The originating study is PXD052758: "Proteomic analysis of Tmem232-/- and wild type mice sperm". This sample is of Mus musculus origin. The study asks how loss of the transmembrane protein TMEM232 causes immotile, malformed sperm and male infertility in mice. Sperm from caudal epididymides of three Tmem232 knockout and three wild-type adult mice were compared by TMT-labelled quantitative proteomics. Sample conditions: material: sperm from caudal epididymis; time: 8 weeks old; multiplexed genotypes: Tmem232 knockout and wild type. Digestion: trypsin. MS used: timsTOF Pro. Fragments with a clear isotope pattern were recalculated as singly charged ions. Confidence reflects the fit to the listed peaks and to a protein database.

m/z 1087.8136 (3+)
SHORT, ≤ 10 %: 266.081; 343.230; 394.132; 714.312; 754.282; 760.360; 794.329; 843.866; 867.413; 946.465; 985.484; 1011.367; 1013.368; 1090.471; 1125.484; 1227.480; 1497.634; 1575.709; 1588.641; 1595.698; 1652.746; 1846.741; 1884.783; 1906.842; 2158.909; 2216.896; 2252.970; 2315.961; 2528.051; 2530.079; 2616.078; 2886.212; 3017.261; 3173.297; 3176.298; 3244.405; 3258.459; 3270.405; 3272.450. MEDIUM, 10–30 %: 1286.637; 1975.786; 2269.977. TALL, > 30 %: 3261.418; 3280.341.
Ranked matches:
  FPGEHWISNC[+57.0215]QAC[+57.0215]VC[+57.0215]EPGSVSVQC[+57.0215]EPVK, strong, 90%
Formula: C138H209N39O45S4 | Error: +1.3 ppm | Matched intensity: 50% | Precursor neutral mass: 3260.419 Da | Residues the ladder does not order: F1-P2, G3-I7, S8-A12, P17-S19, S21-V22, Q23-E25, P26-K28
Matched peaks:
343.230,y3 +PVK
760.360,y6 +QC[+57.0215]E
946.465,y8 +SV
1286.637,y12
1575.709,y14 +C[+57.0215]E
3017.261,y26
867.413,b7
714.312,b12++
794.329,b13++ +C[+57.0215]
843.866,b14++ +V
1846.741,b15 +C[+57.0215]
1975.786,b16 +E
2216.896,b19 +PGS
2315.961,b20 +V
3261.418,parent